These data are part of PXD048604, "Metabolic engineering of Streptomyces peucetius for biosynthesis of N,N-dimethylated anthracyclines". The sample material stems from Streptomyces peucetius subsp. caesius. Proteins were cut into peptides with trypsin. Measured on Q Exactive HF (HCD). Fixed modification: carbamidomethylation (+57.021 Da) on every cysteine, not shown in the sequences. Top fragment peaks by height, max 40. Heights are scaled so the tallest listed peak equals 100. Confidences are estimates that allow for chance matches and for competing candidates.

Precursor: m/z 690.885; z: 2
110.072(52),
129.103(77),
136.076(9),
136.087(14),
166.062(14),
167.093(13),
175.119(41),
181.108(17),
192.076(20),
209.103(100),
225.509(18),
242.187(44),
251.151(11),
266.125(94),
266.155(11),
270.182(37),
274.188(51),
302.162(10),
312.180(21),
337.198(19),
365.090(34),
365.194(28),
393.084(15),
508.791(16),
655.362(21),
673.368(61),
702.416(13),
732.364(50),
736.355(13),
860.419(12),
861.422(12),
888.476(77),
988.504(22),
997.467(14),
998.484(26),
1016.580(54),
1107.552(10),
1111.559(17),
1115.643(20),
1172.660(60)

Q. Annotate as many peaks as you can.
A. y1 at 175.119 | y2 at 274.188 | y6 at 702.416 | y8 at 888.476 | y9 at 1016.580 | y9^2 at 508.791 | y10 at 1115.643 | y11 at 1172.660 | y12^2 at 655.362 | b2 at 209.103 | b3 at 266.125 | b4 at 365.194 | a2 at 181.108 | a4 at 337.198 | imm H at 110.072

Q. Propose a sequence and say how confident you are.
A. AHGVKGEVTVEVR [99%]